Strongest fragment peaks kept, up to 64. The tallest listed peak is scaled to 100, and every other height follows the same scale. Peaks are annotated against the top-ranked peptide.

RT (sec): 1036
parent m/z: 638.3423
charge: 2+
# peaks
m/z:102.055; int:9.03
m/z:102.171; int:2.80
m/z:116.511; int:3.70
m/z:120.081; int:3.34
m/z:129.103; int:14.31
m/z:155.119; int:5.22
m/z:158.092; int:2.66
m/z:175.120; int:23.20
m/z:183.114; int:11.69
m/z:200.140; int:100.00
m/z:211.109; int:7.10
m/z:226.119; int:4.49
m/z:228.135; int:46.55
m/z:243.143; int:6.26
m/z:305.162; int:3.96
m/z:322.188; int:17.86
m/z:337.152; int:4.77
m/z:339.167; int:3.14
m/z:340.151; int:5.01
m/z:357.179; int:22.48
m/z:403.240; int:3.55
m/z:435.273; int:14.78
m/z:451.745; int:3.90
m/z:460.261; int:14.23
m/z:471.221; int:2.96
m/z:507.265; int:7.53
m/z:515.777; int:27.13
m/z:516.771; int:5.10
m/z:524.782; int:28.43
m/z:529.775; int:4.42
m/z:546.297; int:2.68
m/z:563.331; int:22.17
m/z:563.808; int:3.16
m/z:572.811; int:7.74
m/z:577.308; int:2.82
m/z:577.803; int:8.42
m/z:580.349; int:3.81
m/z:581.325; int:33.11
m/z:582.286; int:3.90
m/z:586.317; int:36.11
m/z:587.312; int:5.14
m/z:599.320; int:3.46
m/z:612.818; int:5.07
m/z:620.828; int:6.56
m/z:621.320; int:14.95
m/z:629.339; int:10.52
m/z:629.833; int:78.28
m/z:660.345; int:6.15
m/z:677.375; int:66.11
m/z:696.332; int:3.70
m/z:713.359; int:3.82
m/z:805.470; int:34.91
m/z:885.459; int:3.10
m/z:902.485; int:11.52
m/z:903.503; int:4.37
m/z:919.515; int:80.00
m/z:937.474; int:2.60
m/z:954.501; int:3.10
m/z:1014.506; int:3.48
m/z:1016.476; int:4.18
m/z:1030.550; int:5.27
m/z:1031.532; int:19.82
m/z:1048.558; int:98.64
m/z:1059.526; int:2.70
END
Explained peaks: E immonium at 102.055 | F immonium at 120.081 | y1-NH3+ at 158.092 | y1+ at 175.120 | a2+ at 200.140 | b2-NH3+ at 211.109 | b2+ at 228.135 | y2-NH3+ at 305.162 | y2+ at 322.188 | b3-H2O+ at 339.167 | b3-NH3+ at 340.151 | b3+ at 357.179 | y6++ at 403.240 | y3+ at 435.273 | y7-NH3++ at 451.745 | y7++ at 460.261 | b4+ at 471.221 | y8-H2O++ at 515.777 | y8++ at 524.782 | y4+ at 563.331 | y9-NH3++ at 572.811 | y9++ at 581.325 | b5-NH3+ at 582.286 | b5+ at 599.320 | precursor-H2O++ at 629.339 | precursor-NH3++ at 629.833 | y5-NH3+ at 660.345 | y5+ at 677.375 | b6-NH3+ at 696.332 | b6+ at 713.359 | y6+ at 805.470 | y7-NH3+ at 902.485 | y7+ at 919.515 | b8-NH3+ at 937.474 | b8+ at 954.501 | y8-H2O+ at 1030.550 | y8-NH3+ at 1031.532 | y8+ at 1048.558
Candidate: NLENKNQLFR (confidence 0.90)
Molecular formula: C55H90N18O17; Backbone bonds with an ion: 9 of 9; Protein: Adenylosuccinate synthetase (purA, A0A1M6D4E7); Residues: 163-172; Neutral mass: 1274.670 Da; Order not fixed by the main ion series: none

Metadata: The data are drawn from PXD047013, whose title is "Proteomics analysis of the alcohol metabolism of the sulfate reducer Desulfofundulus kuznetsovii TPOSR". The material is from Desulfofundulus sp. TPOSR. Recorded for this sample: strain: TPOSR (DSM 110707); genome: GCF_011393055.1; material: cells; treatment: lactate (20 mM) as electron donor; time: mid-exponential phase. Enzyme used for proteolysis: trypsin. Note that the data were acquired on Orbitrap Exploris 480 with HCD fragmentation.